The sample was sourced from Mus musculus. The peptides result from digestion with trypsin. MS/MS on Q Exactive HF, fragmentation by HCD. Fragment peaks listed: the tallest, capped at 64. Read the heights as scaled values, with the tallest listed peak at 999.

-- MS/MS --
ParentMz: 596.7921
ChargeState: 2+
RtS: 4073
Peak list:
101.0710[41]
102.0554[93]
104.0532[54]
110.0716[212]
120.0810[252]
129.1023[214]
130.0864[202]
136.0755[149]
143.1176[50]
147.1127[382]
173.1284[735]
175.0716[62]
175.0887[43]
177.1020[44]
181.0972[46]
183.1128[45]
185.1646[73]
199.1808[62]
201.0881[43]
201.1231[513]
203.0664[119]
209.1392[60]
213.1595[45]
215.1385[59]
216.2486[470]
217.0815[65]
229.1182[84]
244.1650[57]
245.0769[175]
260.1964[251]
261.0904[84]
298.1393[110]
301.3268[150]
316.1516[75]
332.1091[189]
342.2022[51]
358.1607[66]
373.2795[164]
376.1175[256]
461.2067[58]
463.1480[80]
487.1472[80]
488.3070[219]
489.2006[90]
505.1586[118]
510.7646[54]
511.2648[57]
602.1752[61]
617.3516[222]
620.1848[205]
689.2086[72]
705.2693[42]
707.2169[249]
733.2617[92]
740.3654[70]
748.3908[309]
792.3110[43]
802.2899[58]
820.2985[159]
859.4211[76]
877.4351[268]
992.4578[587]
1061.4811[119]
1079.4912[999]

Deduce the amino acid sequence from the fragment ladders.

The precursor ion at m/z 596.7921 carries charge 2+, so its neutral mass is 1191.570 Da.

In the y series, reading runs from the C-terminus and begins at water plus a proton (19.018):
y1 147.1127: +128.0949 = K
y2 260.1964: +113.0837 = L/I
y3 373.2795: +113.0831 = L/I
y4 488.3070: +115.0275 = D
y5 617.3516: +129.0446 = E
y6 748.3908: +131.0392 = M
y7 877.4351: +129.0443 = E
y8 992.4578: +115.0227 = D
y9 1079.4912: +87.0334 = S
Between the last y ion and the whole peptide (MH+): 113.09 = L/I

b series, read from the N-terminus, beginning at a proton (1.007):
b2 201.1231: +200.1158 = a gap that may be L/I + S, or T + V (this step gives no order)
b3 316.1516: +115.0285 = D
b 705.2693: +389.1177 = residues left unassigned
b 820.2985: +115.0292 = D
End of the b ladder to MH+ - H2O: 354.27 = residues left unassigned

ISDEMEDIIK matches; calculated mass 1191.569 Da. The ladders do not distinguish L from I.

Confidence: high
Peaks accounted for: 102.06 E immonium | 104.05 M immonium | 129.10 y1-H2O | 130.09 y1-NH3 | 147.11 y1 | 173.13 a2 | 175.07 SD-CO internal | 183.11 b2-H2O | 201.12 b2 | 203.07 SD internal | 217.08 DE-CO internal | 229.12 DI internal | 245.08 DE internal | 260.20 y2 | 261.09 EM internal | 298.14 b3-H2O | 316.15 b3 | 332.11 SDE internal | 342.20 DII internal | 358.16 EDI internal | 373.28 y3 | 376.12 DEM internal | 463.15 SDEM internal | 488.31 y4 | 489.20 MEDI internal | 505.16 DEME internal | 617.35 y5 | 705.27 b6 | 748.39 y6 | 792.31 a7 | 802.29 b7-H2O | 820.30 b7 | 859.42 y7-H2O | 877.44 y7 | 992.46 y8 | 1061.48 y9-H2O | 1079.49 y9